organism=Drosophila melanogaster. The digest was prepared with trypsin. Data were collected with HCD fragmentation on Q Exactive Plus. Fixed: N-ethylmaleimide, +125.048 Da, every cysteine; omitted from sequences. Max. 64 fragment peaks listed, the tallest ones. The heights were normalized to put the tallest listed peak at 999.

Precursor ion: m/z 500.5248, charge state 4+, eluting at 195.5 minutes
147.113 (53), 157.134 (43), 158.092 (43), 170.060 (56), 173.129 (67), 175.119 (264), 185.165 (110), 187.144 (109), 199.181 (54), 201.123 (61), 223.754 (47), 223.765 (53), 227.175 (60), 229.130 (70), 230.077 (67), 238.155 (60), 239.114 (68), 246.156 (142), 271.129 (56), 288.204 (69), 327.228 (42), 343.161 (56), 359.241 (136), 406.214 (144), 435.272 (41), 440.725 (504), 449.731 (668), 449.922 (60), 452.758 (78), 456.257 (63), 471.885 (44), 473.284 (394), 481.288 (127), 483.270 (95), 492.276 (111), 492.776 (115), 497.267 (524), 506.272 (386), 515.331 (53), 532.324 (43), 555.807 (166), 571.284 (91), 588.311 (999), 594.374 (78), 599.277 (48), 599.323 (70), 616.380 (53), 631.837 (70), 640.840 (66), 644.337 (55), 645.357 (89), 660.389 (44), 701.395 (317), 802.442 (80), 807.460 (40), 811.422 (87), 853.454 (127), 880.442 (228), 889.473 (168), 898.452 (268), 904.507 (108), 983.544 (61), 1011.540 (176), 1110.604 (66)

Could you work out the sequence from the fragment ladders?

The precursor, m/z 500.5248 with charge state 4+, has neutral mass 1998.070 Da.

y ladder, starting at 19.018 for water plus a proton, read from the C-terminus:
y1 175.119: +156.101 = R
y2 246.156: +71.037 = A
y3 359.241: +113.085 = L/I
y4 473.284: +114.043 = N
y5 588.311: +115.027 = D
y6 701.395: +113.084 = L/I
y7 802.442: +101.047 = T
y8 889.473: +87.031 = S
MH+ exceeds the last y ion by 1109.60, corresponding to a stretch of undetermined residues

b series (read from the N-terminus; start 1.007, a proton):
b2 239.114: +238.107 = maybe H + T; order not shown
b? 811.422: +572.308 = a stretch of undetermined residues
b? 898.452: +87.030 = S
b? 1011.540: +113.088 = L/I
b? 1110.604: +99.064 = V

Putting the steps together: <238.107><572.308>SLVSTLDNLAR. This is not a full sequence. Mass does not tell L from I, so L stands for either.

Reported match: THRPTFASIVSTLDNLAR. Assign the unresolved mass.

The gap of 238.107 is TH, calculated 238.107.
The gap of 572.308 is RPTFA, calculated 572.307.
Peptide mass: 1998.065 Da (calculated).

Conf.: 0.99
Peak identities: 588.31 [y5], 449.73 [b8(2+)], 497.27 [b9-H2O(2+)], 440.73 [b8-H2O(2+)], 473.28 [y4], 506.27 [b9(2+)], 701.40 [y6], 898.45 [b8], 175.12 [y1], 880.44 [b8-H2O], 1011.54 [b9], 889.47 [y8], 555.81 [b10(2+)], 406.21 [b7(2+)], 246.16 [y2], 359.24 [y3], 571.28 [y5-NH3], 811.42 [b7], 802.44 [y7], 229.13 [y2-NH3], 599.32 [b11(2+)], 239.11 [b2], 230.08 [internal-DN], 173.13 [internal-SI-CO], 1110.60 [b10], 640.84 [b12-H2O(2+)], 456.26 [y4-NH3], 201.12 [internal-SI], 983.54 [a9], 343.16 [internal-LDN], 158.09 [y1-NH3]
Looks chimeric with: RIPNIPFQMLLR, charge 3, m/z 499.96; its peaks: 288.20 [y2], 481.29 [b4], 594.37 [b5], 660.39 [y5], 807.46 [y6], 904.51 [y7]